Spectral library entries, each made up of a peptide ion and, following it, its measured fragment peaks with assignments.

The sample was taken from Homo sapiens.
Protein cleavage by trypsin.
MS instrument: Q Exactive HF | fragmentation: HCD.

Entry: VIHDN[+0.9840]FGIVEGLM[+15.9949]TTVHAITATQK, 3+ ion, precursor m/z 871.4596
moz 1317.69; rel_int 0.12; ann y(12)
moz 1295.68; rel_int 0.12; ann b(12)
moz 1253.69; rel_int 0.11; ann y(12)-CH4SO
moz 1182.60; rel_int 0.16; ann b(11)
moz 1172.59; rel_int 0.24
moz 1170.65; rel_int 0.25; ann y(11)
moz 1132.08; rel_int 0.18; ann y(21)++
moz 1125.57; rel_int 0.12; ann b(10)
moz 1101.65; rel_int 0.23
moz 1100.63; rel_int 0.11
moz 1074.57; rel_int 0.19; ann y(20)++
moz 1069.61; rel_int 0.19; ann y(10)
moz 1017.04; rel_int 0.15; ann y(19)++
moz 996.53; rel_int 0.16; ann b(9)
moz 976.49; rel_int 0.12; ann b(18)++
moz 968.57; rel_int 0.19; ann y(9)
moz 958.46; rel_int 0.13
moz 943.52; rel_int 0.12; ann y(18)++
moz 897.45; rel_int 0.31; ann b(8)
moz 896.47; rel_int 0.18
moz 869.49; rel_int 0.58; ann y(8)
moz 858.46; rel_int 0.18; ann y(16)++
moz 850.13; rel_int 0.18; ann parent-CH4SO+++
moz 809.43; rel_int 0.12
moz 800.74; rel_int 0.77; ann y(22)+++
moz 800.41; rel_int 0.28; ann y(15)-NH3++
moz 794.74; rel_int 0.18
moz 784.37; rel_int 0.18; ann b(7)
moz 783.38; rel_int 0.12
moz 779.41; rel_int 0.29
moz 773.74; rel_int 0.13
moz 744.40; rel_int 0.13; ann y(14)++
moz 733.43; rel_int 0.13
moz 732.43; rel_int 0.31; ann y(7)
moz 727.35; rel_int 0.19; ann b(6)
moz 661.39; rel_int 0.22; ann y(6)
moz 659.35; rel_int 0.14; ann y(12)++
moz 641.35; rel_int 0.11
moz 580.28; rel_int 0.19; ann b(5)
moz 548.31; rel_int 0.28; ann y(5)
moz 465.25; rel_int 0.24; ann b(4)
moz 447.26; rel_int 0.15; ann y(4)
moz 444.29; rel_int 0.14
moz 435.25; rel_int 0.27; ann y(8)++
moz 376.22; rel_int 0.22; ann y(3)
moz 368.12; rel_int 0.14
moz 350.22; rel_int 0.66; ann b(3)
moz 342.13; rel_int 0.14
moz 275.17; rel_int 0.14; ann y(2)
moz 258.15; rel_int 0.20; ann y(2)-NH3
moz 257.16; rel_int 0.13; ann y(2)-H2O
moz 253.09; rel_int 0.39; ann int HD
moz 240.14; rel_int 0.12
moz 213.16; rel_int 0.12; ann b(2)
moz 185.17; rel_int 0.26; ann a(2)
moz 171.11; rel_int 0.11; ann int GI
moz 147.11; rel_int 0.40; ann y(1)
moz 143.12; rel_int 0.13; ann int GI-CO
moz 136.08; rel_int 0.19
moz 130.09; rel_int 0.19; ann y(1)-NH3
moz 129.10; rel_int 0.42; ann y(1)-H2O
moz 120.08; rel_int 0.33; ann imm. F
moz 110.07; rel_int 1.00; ann imm. H
moz 101.07; rel_int 0.16; ann imm. Q
Probability correct: 99%